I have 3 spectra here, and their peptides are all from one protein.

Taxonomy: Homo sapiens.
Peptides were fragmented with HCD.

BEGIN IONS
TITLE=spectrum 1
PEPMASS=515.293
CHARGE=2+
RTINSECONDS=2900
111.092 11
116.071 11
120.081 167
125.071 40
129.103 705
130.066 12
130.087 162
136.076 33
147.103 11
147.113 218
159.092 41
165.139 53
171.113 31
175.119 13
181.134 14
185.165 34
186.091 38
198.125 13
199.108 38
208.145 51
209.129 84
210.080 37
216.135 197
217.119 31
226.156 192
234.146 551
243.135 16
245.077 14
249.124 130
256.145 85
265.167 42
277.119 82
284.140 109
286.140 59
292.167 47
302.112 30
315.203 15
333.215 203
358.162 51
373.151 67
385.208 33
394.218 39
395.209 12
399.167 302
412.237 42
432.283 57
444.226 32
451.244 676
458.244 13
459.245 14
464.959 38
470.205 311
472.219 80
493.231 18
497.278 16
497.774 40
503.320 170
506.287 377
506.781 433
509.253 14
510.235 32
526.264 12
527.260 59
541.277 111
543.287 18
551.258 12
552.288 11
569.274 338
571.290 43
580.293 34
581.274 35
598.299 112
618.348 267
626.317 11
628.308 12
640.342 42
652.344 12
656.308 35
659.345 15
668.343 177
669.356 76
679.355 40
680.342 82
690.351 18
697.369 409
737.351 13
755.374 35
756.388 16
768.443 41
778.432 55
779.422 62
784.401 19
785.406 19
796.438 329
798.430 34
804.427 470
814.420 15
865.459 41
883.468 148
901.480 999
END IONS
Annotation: y1 = 147.113, y2 = 234.146, y3 = 333.215, y4 = 432.283, y5 = 503.320, y6 = 618.348, y7 = 804.427, y8 = 901.480, y8^2 = 451.244, b2 = 226.156, b3 = 412.237, b4 = 527.260, b5 = 598.299, b6 = 697.369, b7 = 796.438, b8 = 883.468, y1-H2O = 129.103, y1-NH3 = 130.087, y2-H2O = 216.135, y2-NH3 = 217.119, y3-H2O = 315.203, b2-H2O = 208.145, b2-NH3 = 209.129, b3-NH3 = 395.209, b4-H2O = 509.253, b4-NH3 = 510.235, b5-H2O = 580.293, b5-NH3 = 581.274, b6-H2O = 679.355, b6-NH3 = 680.342, b7-H2O = 778.432, b8-H2O = 865.459, a7 = 768.443, precursor-H2O^2 = 506.287, precursor-NH3^2 = 506.781, AV internal = 171.113, PW-CO internal = 256.145, PW internal = 284.140, DAV internal = 286.140, WD internal = 302.112, WDA internal = 373.151, DAVV internal = 385.208, PWD internal = 399.167, PWDA internal = 470.205, WDAV internal = 472.219, PWDAV internal = 569.274, PWDAVV internal = 668.343, imm. W = 159.092
Best match: KPWDAVVSK
Confidence: 99%
Other contenders: nothing close

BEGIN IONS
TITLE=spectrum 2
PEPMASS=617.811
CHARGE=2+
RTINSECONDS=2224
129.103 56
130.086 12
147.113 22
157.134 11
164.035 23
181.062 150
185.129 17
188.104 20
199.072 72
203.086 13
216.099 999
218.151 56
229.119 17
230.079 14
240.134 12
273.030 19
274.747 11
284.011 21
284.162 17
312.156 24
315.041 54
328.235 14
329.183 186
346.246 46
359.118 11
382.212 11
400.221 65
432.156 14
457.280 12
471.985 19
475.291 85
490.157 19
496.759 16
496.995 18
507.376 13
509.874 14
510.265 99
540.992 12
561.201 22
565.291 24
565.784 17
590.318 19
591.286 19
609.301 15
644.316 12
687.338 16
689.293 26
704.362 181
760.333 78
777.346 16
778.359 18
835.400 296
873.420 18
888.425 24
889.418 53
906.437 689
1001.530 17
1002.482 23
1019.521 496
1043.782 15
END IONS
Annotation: y1 = 147.113, y2 = 218.151, y3 = 346.246, y4 = 475.291, y5 = 590.318, y6 = 704.362, y7 = 835.400, y8 = 906.437, y9 = 1019.521, y9^2 = 510.265, b2 = 216.099, b3 = 329.183, b4 = 400.221, b7 = 760.333, y1-H2O = 129.103, y1-NH3 = 130.086, y3-H2O = 328.235, y4-H2O = 457.280, y6-NH3 = 687.338, y8-H2O = 888.425, y8-NH3 = 889.418, y10-H2O^2 = 565.291, y10-NH3^2 = 565.784, b2-NH3 = 199.072, b3-NH3 = 312.156, b4-H2O = 382.212, a2 = 188.104, precursor-NH3^2 = 609.301, IA-CO internal = 157.134, IA internal = 185.129, AM internal = 203.086, ND internal = 230.079, NDE internal = 359.118, AMND internal = 432.156
Best match: SQIAMNDEKAK
Confidence: 99%
Other contenders: nothing close

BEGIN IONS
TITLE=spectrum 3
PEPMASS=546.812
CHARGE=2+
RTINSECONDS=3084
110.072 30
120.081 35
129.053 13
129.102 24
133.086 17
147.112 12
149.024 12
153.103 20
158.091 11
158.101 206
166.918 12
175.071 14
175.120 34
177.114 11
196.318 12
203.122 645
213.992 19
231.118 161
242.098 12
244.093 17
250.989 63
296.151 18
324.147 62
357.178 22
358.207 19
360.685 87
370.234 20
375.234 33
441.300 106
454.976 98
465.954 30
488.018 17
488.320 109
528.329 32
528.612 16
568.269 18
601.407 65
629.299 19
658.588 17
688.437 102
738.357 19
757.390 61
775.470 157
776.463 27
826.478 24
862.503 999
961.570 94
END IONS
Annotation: y1 = 175.120, y3 = 375.234, y4 = 488.320, y5 = 601.407, y6 = 688.437, y7 = 775.470, y8 = 862.503, y9 = 961.570, b2 = 231.118, y1-NH3 = 158.091, y3-NH3 = 358.207, a2 = 203.122, SS internal = 175.071
Best match: MVSSSLLTVR
Confidence: 99%
Other contenders: nothing close

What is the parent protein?
Sodium-dependent phosphate transport protein 2B (SLC34A2, O95436).

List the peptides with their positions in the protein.
MVSSSLLTVR (170-179), SQIAMNDEKAK (284-294), KPWDAVVSK (601-609).

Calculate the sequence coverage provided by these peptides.
In residues: 30 of 690, or 4%.